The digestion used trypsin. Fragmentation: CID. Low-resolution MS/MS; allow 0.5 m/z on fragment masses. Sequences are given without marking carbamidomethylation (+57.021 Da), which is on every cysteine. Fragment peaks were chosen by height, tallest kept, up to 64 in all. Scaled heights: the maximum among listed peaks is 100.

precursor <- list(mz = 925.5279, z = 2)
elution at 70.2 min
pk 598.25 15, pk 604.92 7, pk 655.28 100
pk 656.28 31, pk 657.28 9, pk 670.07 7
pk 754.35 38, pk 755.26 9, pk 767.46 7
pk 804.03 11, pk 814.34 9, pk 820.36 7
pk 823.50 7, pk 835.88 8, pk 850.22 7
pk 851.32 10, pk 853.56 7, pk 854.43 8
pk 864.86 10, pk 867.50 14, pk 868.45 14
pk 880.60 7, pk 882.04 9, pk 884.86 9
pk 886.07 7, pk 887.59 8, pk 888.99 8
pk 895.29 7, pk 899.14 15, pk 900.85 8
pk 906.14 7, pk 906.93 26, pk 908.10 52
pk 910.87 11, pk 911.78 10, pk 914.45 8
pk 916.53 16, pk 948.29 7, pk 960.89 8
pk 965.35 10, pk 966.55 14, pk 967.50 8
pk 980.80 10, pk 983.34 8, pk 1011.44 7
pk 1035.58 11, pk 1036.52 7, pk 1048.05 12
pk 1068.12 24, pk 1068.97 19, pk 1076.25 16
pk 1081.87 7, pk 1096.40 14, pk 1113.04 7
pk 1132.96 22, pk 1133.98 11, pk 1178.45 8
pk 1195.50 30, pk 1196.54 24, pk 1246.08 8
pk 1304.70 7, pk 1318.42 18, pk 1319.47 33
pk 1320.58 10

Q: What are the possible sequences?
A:
1. SGVVGQNDLLIVGPGVLGR, 99%

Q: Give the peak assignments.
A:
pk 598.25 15 y6, pk 604.92 7 y12^2+, pk 655.28 100 y7
pk 656.28 31 y7 M+1, pk 657.28 9 n/a, pk 670.07 7 n/a
pk 754.35 38 y8, pk 755.26 9 y8 M+1, pk 767.46 7 n/a
pk 804.03 11 y16^2+, pk 814.34 9 n/a, pk 820.36 7 n/a
pk 823.50 7 n/a, pk 835.88 8 n/a, pk 850.22 7 n/a
pk 851.32 10 n/a, pk 853.56 7 y17^2+, pk 854.43 8 n/a
pk 864.86 10 n/a, pk 867.50 14 y9, pk 868.45 14 n/a
pk 880.60 7 n/a, pk 882.04 9 y18^2+, pk 884.86 9 n/a
pk 886.07 7 n/a, pk 887.59 8 n/a, pk 888.99 8 n/a
pk 895.29 7 n/a, pk 899.14 15 n/a, pk 900.85 8 n/a
pk 906.14 7 n/a, pk 906.93 26 n/a, pk 908.10 52 n/a
pk 910.87 11 n/a, pk 911.78 10 n/a, pk 914.45 8 n/a
pk 916.53 16 precursor-H2O^2+, pk 948.29 7 n/a, pk 960.89 8 n/a
pk 965.35 10 b10-H2O, pk 966.55 14 n/a, pk 967.50 8 n/a
pk 980.80 10 n/a, pk 983.34 8 b10, pk 1011.44 7 n/a
pk 1035.58 11 n/a, pk 1036.52 7 n/a, pk 1048.05 12 n/a
pk 1068.12 24 n/a, pk 1068.97 19 n/a, pk 1076.25 16 n/a
pk 1081.87 7 n/a, pk 1096.40 14 b11, pk 1113.04 7 n/a
pk 1132.96 22 n/a, pk 1133.98 11 n/a, pk 1178.45 8 b12-NH3
pk 1195.50 30 b12, pk 1196.54 24 b12 M+1, pk 1246.08 8 n/a
pk 1304.70 7 y13-H2O, pk 1318.42 18 n/a, pk 1319.47 33 n/a
pk 1320.58 10 n/a

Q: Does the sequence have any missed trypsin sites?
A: No.

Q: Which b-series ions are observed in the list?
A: b10, b11 and b12.

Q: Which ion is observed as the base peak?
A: m/z 655.28 is identified as y7, representing the last 7 residues (GPGVLGR), charge 1+.

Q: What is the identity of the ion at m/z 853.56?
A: m/z 853.56 is labelled y17^2+, which refers to the last 17 residues (VVGQNDLLIVGPGVLGR), charge 2+.